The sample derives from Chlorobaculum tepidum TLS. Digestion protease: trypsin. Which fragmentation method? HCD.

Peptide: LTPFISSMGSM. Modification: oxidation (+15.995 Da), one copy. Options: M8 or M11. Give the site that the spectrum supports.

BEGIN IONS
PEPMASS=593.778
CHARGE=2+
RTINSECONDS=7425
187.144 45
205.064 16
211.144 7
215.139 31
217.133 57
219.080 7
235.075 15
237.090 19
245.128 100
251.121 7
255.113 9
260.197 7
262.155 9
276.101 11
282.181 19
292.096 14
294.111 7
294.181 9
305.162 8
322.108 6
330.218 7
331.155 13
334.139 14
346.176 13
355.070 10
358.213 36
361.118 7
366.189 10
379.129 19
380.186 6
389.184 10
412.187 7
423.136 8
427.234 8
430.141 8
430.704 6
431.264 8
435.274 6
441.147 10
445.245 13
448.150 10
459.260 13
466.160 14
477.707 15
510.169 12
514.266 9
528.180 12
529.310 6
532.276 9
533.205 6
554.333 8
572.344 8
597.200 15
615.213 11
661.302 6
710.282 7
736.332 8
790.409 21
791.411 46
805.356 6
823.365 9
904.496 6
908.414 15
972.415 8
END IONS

M8 accounts for y2 at 237.090 and y3 at 294.111, which M11 cannot do. Position of the modification: M8. Written out: LTPFISSM[+15.9949]GSM.

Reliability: 0.95
Fragment assignments: {"a2": 187.14, "b2": 215.14, "y2-H2O": 219.08, "y2": 237.09, "y3-H2O": 276.10, "internal SM[+15.9949]G": 292.10, "y3": 294.11, "b3-H2O": 294.18, "internal SSM[+15.9949]": 322.11, "internal TPF": 346.18, "internal PFI": 358.21, "internal SSM[+15.9949]G": 379.13, "y4-H2O": 423.14, "a4": 431.26, "y4": 441.15, "internal PFIS": 445.25, "b4": 459.26, "y5-H2O": 510.17, "y5": 528.18, "internal PFISS": 532.28, "b5-H2O": 554.33, "b5": 572.34, "y6-H2O": 597.20, "y6": 615.21, "y7-H2O": 710.28, "y9-CH4SO": 908.41, "y9": 972.42}